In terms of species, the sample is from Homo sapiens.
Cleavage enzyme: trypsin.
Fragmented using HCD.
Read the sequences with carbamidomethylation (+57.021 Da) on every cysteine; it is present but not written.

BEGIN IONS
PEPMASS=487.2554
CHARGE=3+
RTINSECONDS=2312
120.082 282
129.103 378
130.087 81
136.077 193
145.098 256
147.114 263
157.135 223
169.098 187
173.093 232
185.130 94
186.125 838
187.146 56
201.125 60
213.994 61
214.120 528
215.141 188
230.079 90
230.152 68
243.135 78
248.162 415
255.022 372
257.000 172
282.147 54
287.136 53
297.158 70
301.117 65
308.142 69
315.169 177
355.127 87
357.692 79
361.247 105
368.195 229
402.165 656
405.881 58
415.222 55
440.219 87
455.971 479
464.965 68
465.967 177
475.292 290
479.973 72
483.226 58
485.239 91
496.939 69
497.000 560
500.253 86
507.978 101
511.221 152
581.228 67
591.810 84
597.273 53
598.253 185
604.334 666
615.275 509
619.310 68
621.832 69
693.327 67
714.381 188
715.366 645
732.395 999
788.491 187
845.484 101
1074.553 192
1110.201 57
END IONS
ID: NVTANDLQENITK (confidence 99%)
Chemical formula: C60H102N18O24 | Theoretical neutral mass: 1458.7314 Da | Matched intensity: 67% | Backbone bonds with an ion: 11 of 12 | Source protein: Rho GTPase-activating protein 19 (ARHGAP19, Q14CB8) | Measured neutral mass: 1458.744 Da
Fragment matches:
y(1): 147.114
y(2): 248.162
y(3): 361.247
y(4): 475.292
y(5): 604.334
y(6): 732.395
y(7): 845.484
y(9): 1074.553
b(2): 214.120
b(3): 315.169
b(5): 500.253
b(6): 615.275
y(1)-H2O: 129.103
y(1)-NH3: 130.087
y(2)-H2O: 230.152
y(6)-H2O: 714.381
y(6)-NH3: 715.366
y(6)-H2O 2+: 357.692
b(3)-H2O: 297.158
b(4)-H2O: 368.195
b(5)-NH3: 483.226
b(6)-H2O: 597.273
b(6)-NH3: 598.253
a(2): 186.125
int. TA-CO: 145.098
int. TA: 173.093
int. IT-CO: 187.146
int. VT: 201.125
int. IT: 215.141
int. ND: 230.079
int. TAN: 287.136
int. AND: 301.117
int. TAND: 402.165
int. LQEN: 485.239